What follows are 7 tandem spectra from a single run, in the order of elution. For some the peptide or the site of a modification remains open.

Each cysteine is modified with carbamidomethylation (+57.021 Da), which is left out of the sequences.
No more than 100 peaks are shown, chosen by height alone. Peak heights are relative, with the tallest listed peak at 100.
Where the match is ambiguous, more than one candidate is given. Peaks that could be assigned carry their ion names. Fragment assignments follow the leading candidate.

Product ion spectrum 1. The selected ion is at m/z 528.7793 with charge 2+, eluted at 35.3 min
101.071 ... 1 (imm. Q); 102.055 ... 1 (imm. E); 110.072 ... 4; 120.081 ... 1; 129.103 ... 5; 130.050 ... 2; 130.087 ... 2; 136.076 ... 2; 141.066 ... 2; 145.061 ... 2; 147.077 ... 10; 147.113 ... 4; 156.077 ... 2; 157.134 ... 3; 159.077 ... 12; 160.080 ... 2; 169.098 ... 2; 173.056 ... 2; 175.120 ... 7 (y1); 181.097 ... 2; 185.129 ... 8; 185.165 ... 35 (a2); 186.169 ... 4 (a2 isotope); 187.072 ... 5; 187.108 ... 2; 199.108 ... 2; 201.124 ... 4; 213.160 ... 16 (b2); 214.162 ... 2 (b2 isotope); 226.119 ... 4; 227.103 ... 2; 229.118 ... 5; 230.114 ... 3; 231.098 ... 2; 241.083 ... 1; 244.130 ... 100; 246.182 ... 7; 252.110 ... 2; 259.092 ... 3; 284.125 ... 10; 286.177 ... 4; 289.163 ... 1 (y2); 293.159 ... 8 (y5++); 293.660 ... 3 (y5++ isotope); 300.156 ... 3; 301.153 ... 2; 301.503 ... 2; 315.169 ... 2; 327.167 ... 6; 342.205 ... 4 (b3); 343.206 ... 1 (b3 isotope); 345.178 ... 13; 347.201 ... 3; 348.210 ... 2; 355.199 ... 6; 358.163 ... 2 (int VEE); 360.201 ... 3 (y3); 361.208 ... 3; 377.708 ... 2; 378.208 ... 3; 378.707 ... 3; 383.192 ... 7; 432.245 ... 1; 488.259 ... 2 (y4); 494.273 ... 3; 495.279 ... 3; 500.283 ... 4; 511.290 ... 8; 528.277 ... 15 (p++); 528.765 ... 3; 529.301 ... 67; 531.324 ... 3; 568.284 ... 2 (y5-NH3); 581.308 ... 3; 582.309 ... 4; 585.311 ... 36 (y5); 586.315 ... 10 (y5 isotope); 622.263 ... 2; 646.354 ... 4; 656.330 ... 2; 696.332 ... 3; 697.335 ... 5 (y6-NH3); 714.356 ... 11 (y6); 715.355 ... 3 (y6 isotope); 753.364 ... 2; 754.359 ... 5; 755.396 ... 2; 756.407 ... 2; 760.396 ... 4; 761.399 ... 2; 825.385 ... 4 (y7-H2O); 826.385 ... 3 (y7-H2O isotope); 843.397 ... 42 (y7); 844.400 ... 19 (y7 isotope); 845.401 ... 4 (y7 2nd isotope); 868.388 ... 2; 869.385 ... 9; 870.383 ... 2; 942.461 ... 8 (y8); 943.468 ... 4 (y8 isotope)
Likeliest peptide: IVEEPQANR picked at isotope +1
Estimated confidence: high, 99%
Runners-up: none in contention
Mods: none
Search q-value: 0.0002
Precursor neutral mass: 1055.544 Da (M+1 peak)
Order not fixed by the main ion series: none

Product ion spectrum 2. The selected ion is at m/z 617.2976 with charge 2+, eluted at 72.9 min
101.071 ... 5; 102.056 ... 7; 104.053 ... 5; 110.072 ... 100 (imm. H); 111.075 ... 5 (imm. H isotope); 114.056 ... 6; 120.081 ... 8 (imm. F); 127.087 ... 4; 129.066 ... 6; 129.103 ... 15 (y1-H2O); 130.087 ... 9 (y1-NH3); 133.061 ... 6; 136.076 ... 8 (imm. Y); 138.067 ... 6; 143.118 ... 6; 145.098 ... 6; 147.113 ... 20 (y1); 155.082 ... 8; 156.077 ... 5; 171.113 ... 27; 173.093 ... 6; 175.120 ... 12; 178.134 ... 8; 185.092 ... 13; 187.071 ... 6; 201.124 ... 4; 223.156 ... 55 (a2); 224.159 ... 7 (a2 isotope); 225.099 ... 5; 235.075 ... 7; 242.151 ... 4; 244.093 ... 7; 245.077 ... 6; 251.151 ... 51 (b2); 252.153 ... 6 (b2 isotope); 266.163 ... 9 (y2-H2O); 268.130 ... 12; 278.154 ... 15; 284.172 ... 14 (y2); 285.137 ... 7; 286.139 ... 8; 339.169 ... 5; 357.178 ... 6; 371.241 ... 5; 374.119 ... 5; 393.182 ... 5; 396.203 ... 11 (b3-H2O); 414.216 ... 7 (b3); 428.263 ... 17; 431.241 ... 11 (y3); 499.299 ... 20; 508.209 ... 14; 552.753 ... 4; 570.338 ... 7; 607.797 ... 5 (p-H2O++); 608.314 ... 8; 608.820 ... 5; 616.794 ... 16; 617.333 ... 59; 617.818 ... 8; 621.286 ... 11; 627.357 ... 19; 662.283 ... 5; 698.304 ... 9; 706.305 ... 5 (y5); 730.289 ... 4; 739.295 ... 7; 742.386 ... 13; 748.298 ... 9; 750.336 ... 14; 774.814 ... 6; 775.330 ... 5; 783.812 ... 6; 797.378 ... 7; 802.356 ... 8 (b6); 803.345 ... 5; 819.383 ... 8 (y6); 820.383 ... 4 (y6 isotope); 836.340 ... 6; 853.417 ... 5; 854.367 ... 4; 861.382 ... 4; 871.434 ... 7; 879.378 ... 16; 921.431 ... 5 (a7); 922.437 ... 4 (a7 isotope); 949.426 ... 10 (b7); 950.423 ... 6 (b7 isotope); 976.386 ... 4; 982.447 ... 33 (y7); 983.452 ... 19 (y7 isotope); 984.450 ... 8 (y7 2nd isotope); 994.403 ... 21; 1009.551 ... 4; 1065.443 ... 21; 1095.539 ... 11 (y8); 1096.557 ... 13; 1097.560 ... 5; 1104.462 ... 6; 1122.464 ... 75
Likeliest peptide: HLYICDFHK picked at isotope +1
Estimated confidence: high, 99%
Runners-up: none in contention
Mods: only the fixed ones
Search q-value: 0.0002
Precursor neutral mass: 1232.581 Da (M+1 peak)
Order not fixed by the main ion series: C5-D6

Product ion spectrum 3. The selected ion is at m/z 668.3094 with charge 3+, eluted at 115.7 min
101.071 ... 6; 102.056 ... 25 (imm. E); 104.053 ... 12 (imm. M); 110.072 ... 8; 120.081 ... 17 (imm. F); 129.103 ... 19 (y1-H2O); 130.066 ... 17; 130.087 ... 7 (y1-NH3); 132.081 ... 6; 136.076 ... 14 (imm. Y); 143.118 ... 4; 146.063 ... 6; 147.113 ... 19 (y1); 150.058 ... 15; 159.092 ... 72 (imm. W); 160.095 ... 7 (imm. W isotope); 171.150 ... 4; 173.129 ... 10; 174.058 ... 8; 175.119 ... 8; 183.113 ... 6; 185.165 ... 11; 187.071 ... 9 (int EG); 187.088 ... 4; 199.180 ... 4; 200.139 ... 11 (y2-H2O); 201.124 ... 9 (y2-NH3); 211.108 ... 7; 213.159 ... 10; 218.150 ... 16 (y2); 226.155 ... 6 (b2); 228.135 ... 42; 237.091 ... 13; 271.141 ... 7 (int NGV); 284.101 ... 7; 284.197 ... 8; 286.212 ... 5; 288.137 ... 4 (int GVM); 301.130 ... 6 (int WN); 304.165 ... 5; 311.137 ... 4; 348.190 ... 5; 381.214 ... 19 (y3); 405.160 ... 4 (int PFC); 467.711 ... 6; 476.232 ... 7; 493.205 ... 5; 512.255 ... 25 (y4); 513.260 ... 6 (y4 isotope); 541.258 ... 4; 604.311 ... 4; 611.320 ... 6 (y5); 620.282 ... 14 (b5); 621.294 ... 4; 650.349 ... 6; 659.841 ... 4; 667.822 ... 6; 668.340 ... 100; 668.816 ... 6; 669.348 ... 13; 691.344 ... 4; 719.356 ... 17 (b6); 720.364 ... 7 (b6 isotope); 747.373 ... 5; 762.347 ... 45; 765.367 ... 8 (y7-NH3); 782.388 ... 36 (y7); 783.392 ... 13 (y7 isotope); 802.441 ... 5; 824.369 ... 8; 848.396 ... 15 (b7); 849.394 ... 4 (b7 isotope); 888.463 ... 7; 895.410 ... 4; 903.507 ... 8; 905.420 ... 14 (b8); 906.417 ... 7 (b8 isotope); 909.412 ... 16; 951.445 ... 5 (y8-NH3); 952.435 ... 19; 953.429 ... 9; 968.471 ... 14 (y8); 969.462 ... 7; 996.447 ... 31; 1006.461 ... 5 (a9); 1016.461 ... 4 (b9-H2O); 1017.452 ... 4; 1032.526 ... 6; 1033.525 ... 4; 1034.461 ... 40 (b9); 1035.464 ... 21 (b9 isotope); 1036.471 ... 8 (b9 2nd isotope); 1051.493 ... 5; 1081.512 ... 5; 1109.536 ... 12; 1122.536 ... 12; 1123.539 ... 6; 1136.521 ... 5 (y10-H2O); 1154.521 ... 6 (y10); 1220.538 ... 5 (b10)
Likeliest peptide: KPFCSVEGEWNGVMYAK picked at isotope +1
Estimated confidence: high, 99%
Runners-up: none in contention
Mods: only the fixed ones
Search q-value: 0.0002
Precursor neutral mass: 2001.906 Da (M+1 peak)
Order not fixed by the main ion series: K1-P2, F3-S5, N11-G12

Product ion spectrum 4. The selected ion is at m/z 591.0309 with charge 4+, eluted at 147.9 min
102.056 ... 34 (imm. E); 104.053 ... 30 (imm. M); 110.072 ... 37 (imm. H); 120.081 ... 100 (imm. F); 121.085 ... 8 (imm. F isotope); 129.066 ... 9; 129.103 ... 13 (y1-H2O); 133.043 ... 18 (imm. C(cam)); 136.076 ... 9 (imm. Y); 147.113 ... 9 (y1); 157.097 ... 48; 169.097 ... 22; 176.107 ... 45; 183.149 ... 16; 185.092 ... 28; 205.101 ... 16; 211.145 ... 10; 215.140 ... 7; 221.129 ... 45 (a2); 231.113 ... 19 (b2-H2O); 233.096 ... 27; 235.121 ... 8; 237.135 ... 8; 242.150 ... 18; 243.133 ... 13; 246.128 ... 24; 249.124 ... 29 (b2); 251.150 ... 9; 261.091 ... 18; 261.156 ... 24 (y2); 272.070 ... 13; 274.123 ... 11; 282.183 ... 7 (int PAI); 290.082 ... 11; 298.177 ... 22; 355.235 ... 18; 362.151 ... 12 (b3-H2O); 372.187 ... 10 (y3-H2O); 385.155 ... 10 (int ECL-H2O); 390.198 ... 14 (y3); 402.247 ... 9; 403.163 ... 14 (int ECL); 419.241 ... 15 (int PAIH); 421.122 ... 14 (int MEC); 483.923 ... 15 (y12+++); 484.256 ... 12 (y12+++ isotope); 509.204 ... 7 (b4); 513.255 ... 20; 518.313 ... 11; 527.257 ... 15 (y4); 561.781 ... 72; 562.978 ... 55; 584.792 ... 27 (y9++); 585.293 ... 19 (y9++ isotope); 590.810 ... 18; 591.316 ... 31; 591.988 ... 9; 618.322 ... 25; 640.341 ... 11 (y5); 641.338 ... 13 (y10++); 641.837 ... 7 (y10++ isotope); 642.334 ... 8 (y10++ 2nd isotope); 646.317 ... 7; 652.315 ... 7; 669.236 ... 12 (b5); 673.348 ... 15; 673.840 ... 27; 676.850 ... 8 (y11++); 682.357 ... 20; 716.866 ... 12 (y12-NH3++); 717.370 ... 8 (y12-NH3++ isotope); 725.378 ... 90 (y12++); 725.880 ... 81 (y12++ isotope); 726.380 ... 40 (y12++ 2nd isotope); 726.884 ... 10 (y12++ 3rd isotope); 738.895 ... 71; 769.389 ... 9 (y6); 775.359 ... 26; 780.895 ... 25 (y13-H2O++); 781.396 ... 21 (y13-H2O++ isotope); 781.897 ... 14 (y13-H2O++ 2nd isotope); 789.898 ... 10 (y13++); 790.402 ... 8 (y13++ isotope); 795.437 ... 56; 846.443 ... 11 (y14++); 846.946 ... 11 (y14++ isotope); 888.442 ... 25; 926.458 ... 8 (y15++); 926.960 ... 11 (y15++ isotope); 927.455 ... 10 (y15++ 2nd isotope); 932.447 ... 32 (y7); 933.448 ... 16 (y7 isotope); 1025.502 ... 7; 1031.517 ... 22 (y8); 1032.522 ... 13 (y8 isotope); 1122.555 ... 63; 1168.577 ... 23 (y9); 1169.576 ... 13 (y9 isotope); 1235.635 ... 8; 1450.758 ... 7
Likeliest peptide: FTMECLEPAIHVYELHENK picked at isotope +1
Estimated confidence: high, 99%
Runners-up: none in contention
Mods: only the fixed ones
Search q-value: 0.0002
Precursor neutral mass: 2360.094 Da (M+1 peak)
Order not fixed by the main ion series: F1-T2, M3-E4

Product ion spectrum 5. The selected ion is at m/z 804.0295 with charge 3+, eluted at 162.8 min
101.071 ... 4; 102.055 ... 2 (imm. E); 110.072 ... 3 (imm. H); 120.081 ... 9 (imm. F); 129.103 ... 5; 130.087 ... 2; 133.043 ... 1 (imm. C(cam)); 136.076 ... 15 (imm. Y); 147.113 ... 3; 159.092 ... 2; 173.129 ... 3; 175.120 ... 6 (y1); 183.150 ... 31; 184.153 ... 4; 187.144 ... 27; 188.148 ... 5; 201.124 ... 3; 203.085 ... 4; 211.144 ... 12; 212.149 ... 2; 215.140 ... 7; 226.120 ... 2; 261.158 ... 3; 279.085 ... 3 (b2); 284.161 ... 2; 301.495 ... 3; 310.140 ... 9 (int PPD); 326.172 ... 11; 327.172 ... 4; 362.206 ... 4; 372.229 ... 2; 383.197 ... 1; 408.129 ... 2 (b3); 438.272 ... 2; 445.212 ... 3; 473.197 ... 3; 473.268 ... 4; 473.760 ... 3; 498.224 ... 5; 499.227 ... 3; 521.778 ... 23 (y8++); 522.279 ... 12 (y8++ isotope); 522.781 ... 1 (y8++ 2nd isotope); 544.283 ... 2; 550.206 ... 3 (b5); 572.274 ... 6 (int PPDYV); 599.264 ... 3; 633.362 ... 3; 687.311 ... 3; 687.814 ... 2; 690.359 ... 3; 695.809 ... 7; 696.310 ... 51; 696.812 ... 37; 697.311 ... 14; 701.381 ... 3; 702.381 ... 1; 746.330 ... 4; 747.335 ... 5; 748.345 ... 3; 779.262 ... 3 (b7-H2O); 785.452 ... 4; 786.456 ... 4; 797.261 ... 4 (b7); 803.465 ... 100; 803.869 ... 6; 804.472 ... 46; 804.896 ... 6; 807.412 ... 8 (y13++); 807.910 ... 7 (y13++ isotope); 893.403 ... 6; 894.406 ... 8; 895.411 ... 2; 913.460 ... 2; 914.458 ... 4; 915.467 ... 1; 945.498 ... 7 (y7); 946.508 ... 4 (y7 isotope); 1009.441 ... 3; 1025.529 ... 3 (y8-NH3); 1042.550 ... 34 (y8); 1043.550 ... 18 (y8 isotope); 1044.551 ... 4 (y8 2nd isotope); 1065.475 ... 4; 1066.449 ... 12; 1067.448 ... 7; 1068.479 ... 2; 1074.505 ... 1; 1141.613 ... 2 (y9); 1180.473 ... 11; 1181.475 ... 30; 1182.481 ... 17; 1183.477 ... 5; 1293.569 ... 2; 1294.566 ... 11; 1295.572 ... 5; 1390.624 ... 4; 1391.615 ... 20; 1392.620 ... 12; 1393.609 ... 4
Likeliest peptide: MM[+15.9949]EAASCPPDYVPPEIFHFR
Estimated confidence: low, 50%
Runners-up: M[+15.9949]MEAASCPPDYVPPEIFHFR [low, 50%]
Precursor neutral mass: 2409.067 Da

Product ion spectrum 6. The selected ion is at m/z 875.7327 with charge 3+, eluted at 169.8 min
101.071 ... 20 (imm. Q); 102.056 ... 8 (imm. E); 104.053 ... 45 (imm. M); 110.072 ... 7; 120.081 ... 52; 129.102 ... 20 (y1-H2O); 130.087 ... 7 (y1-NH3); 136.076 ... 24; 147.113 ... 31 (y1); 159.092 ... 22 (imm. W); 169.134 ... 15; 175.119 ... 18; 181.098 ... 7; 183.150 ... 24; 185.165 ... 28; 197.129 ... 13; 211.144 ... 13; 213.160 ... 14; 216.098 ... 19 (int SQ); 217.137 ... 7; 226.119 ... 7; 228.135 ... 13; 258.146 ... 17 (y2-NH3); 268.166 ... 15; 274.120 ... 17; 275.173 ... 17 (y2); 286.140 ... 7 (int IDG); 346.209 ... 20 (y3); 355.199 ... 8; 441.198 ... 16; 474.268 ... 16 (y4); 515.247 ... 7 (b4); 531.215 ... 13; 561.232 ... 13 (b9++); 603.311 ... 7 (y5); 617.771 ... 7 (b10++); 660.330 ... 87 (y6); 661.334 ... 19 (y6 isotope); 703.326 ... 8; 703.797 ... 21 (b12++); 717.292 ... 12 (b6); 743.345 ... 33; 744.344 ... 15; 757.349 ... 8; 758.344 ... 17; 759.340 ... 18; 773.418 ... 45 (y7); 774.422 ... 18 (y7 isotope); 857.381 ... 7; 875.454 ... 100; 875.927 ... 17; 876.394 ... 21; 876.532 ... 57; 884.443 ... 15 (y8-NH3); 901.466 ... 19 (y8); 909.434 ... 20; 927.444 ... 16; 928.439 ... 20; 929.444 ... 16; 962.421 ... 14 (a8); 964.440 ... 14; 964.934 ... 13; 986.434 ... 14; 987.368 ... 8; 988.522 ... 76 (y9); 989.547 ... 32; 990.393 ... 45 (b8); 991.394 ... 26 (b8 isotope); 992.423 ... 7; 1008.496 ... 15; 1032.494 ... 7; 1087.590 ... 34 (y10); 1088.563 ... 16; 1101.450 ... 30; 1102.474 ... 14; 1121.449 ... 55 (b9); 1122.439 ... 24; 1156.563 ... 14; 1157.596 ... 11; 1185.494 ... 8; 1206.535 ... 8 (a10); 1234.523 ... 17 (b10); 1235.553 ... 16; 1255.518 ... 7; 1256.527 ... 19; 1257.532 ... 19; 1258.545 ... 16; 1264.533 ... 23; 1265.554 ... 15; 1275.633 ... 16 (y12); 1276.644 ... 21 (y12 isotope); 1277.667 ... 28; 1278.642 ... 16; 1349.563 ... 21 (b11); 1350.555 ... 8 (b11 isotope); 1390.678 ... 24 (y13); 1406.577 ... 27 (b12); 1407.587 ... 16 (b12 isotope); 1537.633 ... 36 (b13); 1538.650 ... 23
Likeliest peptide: GRWDSDCLMIDGMVSQLGEQAQK picked at isotope +1
Estimated confidence: high, 99%
Runners-up: none in contention
Mods: only the fixed ones
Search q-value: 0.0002
Precursor neutral mass: 2624.176 Da (M+1 peak)
Order not fixed by the main ion series: G1-D4, S5-D6, C7-L8

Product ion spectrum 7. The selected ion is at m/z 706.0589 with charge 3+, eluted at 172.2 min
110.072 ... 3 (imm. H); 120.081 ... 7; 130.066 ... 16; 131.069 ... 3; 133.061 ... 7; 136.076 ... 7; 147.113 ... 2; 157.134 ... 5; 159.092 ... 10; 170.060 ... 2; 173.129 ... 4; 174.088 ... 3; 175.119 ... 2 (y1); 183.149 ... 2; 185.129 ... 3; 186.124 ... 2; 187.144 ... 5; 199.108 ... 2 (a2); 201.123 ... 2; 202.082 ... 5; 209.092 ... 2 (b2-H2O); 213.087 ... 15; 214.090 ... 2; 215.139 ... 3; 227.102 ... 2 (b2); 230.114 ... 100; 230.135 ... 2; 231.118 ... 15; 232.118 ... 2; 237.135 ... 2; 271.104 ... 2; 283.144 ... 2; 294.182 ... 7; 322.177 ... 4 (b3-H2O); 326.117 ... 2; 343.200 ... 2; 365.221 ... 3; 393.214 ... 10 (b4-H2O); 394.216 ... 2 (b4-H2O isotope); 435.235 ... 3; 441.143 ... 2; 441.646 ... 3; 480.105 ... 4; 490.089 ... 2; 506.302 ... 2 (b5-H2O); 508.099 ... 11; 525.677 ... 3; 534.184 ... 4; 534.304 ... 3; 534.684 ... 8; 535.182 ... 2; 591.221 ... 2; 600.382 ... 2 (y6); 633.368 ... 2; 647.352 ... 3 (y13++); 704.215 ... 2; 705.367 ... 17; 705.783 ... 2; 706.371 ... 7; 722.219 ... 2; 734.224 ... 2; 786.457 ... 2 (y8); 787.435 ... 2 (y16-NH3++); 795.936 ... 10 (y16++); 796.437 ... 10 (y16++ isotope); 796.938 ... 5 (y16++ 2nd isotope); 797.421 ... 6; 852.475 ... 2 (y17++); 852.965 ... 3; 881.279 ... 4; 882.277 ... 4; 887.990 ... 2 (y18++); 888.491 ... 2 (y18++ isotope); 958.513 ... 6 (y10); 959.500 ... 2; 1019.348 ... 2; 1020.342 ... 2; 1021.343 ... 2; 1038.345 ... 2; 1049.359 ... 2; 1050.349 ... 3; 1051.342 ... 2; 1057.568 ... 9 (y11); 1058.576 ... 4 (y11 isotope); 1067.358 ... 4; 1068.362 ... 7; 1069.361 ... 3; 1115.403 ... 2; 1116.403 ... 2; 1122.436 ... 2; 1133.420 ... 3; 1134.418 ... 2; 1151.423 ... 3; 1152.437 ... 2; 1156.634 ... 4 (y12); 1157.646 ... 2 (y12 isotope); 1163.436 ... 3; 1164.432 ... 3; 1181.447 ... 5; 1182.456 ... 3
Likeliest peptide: EPIALPSLHVVGDADAVIAAR picked at isotope +2
Estimated confidence: high, 99%
Runners-up: none in contention
Mods: none
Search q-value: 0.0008
Precursor neutral mass: 2115.155 Da (M+2 peak)
Order not fixed by the main ion series: E1-P2, P6-L8, G12-D13, A14-D15, A16-A20

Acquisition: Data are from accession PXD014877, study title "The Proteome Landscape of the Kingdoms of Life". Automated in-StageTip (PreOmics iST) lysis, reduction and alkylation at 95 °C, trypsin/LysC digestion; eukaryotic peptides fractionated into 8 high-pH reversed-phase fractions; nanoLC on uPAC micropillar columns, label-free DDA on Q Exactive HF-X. Experimental condition: organism: Gallus gallus; fraction: high-pH fraction 7. Peptides were produced with trypsin as the protease. Spectra were acquired by HCD fragmentation.